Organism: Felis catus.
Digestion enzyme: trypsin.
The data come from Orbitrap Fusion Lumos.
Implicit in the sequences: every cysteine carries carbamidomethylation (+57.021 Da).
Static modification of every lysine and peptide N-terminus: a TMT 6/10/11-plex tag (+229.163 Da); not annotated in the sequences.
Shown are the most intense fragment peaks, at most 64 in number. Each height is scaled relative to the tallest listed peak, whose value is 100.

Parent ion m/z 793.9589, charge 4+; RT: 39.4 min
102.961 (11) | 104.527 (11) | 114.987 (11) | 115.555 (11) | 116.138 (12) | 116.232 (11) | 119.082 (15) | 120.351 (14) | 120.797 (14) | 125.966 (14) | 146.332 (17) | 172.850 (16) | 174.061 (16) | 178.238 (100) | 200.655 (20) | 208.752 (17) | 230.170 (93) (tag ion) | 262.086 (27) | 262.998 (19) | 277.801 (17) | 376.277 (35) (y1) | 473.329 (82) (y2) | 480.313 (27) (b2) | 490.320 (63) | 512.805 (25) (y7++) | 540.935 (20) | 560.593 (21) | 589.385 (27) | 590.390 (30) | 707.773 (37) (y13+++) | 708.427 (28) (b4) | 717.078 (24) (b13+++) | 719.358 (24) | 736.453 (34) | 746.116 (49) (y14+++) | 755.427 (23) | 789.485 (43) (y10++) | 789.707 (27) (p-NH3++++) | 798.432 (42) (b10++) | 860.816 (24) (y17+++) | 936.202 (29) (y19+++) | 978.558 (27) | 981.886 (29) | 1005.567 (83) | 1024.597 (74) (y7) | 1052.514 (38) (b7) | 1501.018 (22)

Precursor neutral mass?
Using (m/z − 1.00728) × 4, the mass is 3171.806 Da.

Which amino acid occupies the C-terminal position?
Lysine, K.

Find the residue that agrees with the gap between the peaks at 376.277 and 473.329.
Gap: 97.052 | Match: proline (P) | Residue mass: 97.053

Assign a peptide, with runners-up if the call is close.
HLLDNDDEGKPVKPPTQQPK, 99%

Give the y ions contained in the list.
y1, y2, y7, y10, y13, y14, y17 and y19.

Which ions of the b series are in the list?
b2, b4, b7, b10 and b13.

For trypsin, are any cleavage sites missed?
No site was missed.

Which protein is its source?
Calpastatin (CAST, A0ABI7WUM1), residues 705 to 724.